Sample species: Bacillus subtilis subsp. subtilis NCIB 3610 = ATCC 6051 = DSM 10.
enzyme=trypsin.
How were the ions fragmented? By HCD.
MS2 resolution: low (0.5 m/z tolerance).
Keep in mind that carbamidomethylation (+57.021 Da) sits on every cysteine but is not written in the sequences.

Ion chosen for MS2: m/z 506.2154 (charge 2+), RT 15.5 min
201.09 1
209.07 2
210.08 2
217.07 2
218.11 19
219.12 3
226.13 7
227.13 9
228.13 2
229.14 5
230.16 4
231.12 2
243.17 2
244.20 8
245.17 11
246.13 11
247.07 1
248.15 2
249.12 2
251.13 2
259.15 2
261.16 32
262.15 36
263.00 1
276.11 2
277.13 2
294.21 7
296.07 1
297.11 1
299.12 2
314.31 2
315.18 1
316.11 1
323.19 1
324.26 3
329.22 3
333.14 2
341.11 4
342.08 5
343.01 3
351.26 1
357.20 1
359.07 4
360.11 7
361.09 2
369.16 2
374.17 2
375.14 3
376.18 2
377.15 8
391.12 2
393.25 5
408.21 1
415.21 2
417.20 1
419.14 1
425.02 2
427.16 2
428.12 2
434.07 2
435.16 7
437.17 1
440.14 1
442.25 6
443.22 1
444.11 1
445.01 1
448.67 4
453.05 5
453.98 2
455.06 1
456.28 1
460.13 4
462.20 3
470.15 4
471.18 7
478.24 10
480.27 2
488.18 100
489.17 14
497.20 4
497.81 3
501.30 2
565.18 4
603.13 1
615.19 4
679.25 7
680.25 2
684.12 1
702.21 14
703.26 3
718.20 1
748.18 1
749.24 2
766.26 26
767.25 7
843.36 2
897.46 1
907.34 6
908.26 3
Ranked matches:
  NMSNGDVM(+15.99)K	99%
Modified residues: oxidation on M8
Theoretical neutral mass: 1010.4161 Da
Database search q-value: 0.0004
Species: Bacillus subtilis
Precursor neutral mass: 1010.416 Da
Fragment ions: 294.21 = y2, 393.25 = y3, 679.25 = y6, 766.26 = y7, 246.13 = b2, 277.13 = y2-NH3, 229.14 = b2-NH3, 218.11 = a2, 680.25 = y6+i, 767.25 = y7+i